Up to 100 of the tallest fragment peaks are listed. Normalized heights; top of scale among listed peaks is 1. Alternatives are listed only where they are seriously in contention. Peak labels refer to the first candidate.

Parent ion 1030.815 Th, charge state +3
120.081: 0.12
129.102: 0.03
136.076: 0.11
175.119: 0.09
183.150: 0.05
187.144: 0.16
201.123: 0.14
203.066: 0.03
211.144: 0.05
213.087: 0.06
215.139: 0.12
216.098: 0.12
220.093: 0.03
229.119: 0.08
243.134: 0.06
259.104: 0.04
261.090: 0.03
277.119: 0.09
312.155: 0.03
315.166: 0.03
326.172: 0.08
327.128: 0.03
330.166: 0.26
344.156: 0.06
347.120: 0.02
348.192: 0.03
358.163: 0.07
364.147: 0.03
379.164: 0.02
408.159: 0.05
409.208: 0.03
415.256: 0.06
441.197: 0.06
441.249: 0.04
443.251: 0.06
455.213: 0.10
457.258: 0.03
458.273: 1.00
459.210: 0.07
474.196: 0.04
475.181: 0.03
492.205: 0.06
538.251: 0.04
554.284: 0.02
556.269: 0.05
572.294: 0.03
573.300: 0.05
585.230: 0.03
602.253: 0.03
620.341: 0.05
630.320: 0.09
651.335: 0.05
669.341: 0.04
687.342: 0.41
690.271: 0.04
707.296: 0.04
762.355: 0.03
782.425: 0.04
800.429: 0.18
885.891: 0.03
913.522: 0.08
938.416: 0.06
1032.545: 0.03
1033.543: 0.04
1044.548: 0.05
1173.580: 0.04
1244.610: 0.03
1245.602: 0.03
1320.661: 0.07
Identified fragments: [(175.119, "y1"), (458.273, "y4"), (573.300, "y5"), (630.320, "y6"), (687.342, "y7"), (800.429, "y8"), (913.522, "y9"), (457.258, "y9 2+"), (1044.548, "y10"), (1173.580, "y11"), (1320.661, "y12"), (243.134, "b2"), (358.163, "b3"), (938.416, "b9"), (885.891, "b16 2+"), (441.249, "y4-NH3"), (556.269, "y5-NH3"), (669.341, "y7-H2O"), (782.425, "y8-H2O"), (215.139, "a2"), (330.166, "a3"), (203.066, "int. DS"), (213.087, "int. DP"), (216.098, "int. SQ"), (261.090, "int. EM"), (277.119, "int. FE"), (315.166, "int. SQV"), (327.128, "int. GGDP"), (379.164, "int. YSQ"), (408.159, "int. FEM"), (120.081, "imm F"), (136.076, "imm Y")]
Likeliest peptide: IEDSSPHATPEEYSQVFEMLLGGDPSVR (90%)
Modified residues: none; Theoretical neutral mass: 3089.4288 Da; Protein match: Peroxisomal carnitine O-octanoyltransferase (Crot, Q9DC50); Organism: Mus musculus

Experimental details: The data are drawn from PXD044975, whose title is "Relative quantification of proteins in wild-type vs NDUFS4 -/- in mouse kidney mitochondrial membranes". Species: Mus musculus. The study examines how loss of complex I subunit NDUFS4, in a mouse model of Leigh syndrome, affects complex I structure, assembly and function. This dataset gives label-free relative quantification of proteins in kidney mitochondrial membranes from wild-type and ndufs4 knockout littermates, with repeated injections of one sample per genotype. Sample details: material: kidney mitochondrial membranes; genotype: wild type; health: healthy; time: age 4-5 weeks. Digestion of the proteins employed trypsin. Instrument: Q Exactive HF, HCD.